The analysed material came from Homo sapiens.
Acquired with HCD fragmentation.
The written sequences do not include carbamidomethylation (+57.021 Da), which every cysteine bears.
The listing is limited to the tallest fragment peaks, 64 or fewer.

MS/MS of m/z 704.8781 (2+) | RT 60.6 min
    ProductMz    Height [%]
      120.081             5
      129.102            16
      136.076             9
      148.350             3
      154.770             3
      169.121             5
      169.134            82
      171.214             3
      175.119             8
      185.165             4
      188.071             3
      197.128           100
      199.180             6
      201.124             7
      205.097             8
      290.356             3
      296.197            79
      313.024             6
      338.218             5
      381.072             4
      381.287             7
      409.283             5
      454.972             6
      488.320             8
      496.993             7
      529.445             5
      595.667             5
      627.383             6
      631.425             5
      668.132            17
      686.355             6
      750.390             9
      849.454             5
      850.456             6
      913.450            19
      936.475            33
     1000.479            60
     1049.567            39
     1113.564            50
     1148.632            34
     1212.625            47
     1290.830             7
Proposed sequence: PVVLSYM[+15.9949]DSLLR [confident]
Elemental formula: C63H105N15O19S
Theoretical neutral mass: 1407.7432 Da
Matched intensity: 81%
Organism: Homo sapiens
Observed mass: 1407.742 Da
Residues whose order the peaks leave open: P1-V2, M7-D8, S9-L11
Fragment matches:
| m/z | ion |
|---|---|
| 136.076 | imm Y |
| 169.134 | a2 |
| 175.119 | y1 |
| 197.128 | b2 |
| 201.124 | int LS |
| 296.197 | b3 |
| 381.287 | a4 |
| 409.283 | b4 |
| 488.320 | y4 |
| 750.390 | y6 |
| 849.454 | y7-CH4SO |
| 913.450 | y7 |
| 936.475 | y8-CH4SO |
| 1000.479 | y8 |
| 1049.567 | y9-CH4SO |
| 1113.564 | y9 |
| 1148.632 | y10-CH4SO |
| 1212.625 | y10 |